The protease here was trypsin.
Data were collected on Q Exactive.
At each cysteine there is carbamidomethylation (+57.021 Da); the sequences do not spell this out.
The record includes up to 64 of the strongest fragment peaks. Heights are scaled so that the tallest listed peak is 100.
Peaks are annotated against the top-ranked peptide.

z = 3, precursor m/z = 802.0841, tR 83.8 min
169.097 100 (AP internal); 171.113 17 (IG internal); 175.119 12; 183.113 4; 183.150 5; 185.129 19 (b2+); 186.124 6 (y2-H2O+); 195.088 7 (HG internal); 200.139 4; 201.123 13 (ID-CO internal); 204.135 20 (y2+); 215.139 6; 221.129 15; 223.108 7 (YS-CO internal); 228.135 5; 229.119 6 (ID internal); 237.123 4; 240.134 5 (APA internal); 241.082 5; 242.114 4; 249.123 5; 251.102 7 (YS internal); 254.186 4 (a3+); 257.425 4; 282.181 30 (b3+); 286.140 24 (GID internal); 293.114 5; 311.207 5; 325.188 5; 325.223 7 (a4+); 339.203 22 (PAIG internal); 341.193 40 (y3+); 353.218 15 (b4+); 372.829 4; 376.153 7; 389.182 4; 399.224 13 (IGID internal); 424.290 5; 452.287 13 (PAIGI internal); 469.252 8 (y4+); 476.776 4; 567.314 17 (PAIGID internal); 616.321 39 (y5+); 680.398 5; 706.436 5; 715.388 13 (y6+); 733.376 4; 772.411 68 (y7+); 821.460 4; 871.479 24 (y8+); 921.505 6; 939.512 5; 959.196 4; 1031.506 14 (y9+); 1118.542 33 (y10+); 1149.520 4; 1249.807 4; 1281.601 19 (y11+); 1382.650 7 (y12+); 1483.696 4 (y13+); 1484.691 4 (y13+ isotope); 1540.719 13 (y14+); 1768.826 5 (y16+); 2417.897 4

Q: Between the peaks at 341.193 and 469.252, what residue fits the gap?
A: Difference 128.059, in line with glutamine (Q) (residue mass 128.059).

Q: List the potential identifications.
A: IAPAIGIDLGTTYSCVGVFQHGK
Conf.: 0.99
Not ruled out: n/a